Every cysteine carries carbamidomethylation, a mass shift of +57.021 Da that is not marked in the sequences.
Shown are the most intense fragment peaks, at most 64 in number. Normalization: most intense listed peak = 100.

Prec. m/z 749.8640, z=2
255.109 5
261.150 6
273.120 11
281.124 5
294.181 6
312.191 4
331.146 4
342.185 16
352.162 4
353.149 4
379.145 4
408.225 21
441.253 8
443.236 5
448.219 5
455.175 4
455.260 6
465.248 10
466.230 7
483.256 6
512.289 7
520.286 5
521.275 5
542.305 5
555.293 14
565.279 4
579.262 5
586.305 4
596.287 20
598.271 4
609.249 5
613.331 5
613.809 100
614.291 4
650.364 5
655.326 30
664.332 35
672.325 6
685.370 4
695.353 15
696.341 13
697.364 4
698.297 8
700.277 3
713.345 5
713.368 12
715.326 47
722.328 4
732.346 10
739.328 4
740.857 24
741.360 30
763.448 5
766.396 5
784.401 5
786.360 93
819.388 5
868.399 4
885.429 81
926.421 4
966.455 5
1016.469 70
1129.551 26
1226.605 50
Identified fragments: 408.225 y3, 555.293 y4, 715.326 y5, 786.360 y6, 885.429 y7, 1016.469 y8, 1129.551 y9, 565.279 y9(2+), 1226.605 y10, 613.809 y10(2+), 664.332 y11(2+), 273.120 b3, 483.256 b5, 614.291 b6, 713.368 b7, 784.401 b8, 698.297 y5-NH3, 868.399 y7-NH3, 655.326 y11-H2O(2+), 255.109 b3-H2O, 352.162 b4-H2O, 353.149 b4-NH3, 465.248 b5-H2O, 466.230 b5-NH3, 596.287 b6-H2O, 695.353 b7-H2O, 696.341 b7-NH3, 766.396 b8-H2O, 926.421 b9-H2O, 455.260 a5, 586.305 a6, 685.370 a7, 740.857 parent-H2O(2+), 294.181 int. TPL-H2O, 312.191 int. TPL, 331.146 int. VAC, 342.185 int. PLM, 379.145 int. ACF, 441.253 int. PLMV, 443.236 int. TPLM, 455.175 int. CFF, 512.289 int. PLMVA, 672.325 int. PLMVAC, 741.360 parent-H2O(2+)+i
Call: GNTPLMVACFFNK
Estimated confidence: secure
Matched intensity: 90%; Cleavages seen: 9 of 12; Precursor neutral mass: 1497.713 Da; Order not shown by the fragments: G1-N2, F11-K13

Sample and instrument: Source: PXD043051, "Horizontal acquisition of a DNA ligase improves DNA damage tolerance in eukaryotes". Sample organism: Adineta vaga. Experimental condition: material: whole animal soluble protein extract. The protease used was trypsin. Measurements were performed with timsTOF Pro as the instrument.